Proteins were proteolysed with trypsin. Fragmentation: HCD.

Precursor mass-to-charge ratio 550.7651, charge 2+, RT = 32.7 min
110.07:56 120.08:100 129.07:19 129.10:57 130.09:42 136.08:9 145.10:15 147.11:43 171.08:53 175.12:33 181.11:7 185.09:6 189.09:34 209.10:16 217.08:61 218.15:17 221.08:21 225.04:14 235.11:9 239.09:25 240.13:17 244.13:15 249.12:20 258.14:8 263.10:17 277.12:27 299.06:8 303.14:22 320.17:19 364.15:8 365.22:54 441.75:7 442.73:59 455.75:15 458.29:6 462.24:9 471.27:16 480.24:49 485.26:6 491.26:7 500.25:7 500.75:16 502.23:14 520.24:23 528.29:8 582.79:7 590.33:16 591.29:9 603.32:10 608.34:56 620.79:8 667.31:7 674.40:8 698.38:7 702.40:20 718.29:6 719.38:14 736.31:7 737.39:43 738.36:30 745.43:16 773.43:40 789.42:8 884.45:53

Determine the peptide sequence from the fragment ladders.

The neutral mass is 1099.516 Da for the 2+ precursor at m/z 550.7651.

y ladder from the C-terminus, baseline water + proton = 19.018:
y1 147.11: +128.09 = K
y2 218.15: +71.04 = A
y3 365.22: +147.07 = F
y4 480.24: +115.02 = D
y5 608.34: +128.10 = K
y6 737.39: +129.05 = perhaps E
y7 884.45: +147.06 = F
MH+ exceeds the last y ion by 216.07, corresponding to possibly D + T, or E + S

b ladder (N-terminus first), start = proton (1.007):
b2 217.08: +216.07 = possibly D + T, or E + S
b3 364.15: +147.07 = F

Putting the steps together: [gap 216.07]F[gap 129.05]KDFAK. This is not a full sequence.

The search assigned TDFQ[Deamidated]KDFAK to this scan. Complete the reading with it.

216.07: TD, 216.075 by calculation
129.05: Q[Deamidated], 129.043 by calculation
Total: 1099.519 Da calculated, 1099.516 Da from the precursor.

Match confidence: secure
Fragment annotation: 120.08 is F immonium | 129.10 is y1-H2O | 130.09 is y1-NH3 | 147.11 is y1 | 189.09 is a2 | 217.08 is b2 | 218.15 is y2 | 235.11 is internal DF-CO | 244.13 is internal KD | 249.12 is internal FQ[Deamidated]-CO | 258.14 is internal Q[Deamidated]K | 263.10 is internal DF | 277.12 is internal FQ[Deamidated] | 364.15 is b3 | 365.22 is y3 | 442.73 is y7^2 | 462.24 is y4-H2O | 480.24 is y4 | 520.24 is internal DFQ[Deamidated]K | 590.33 is y5-H2O | 608.34 is y5 | 719.38 is y6-H2O | 737.39 is y6 | 884.45 is y7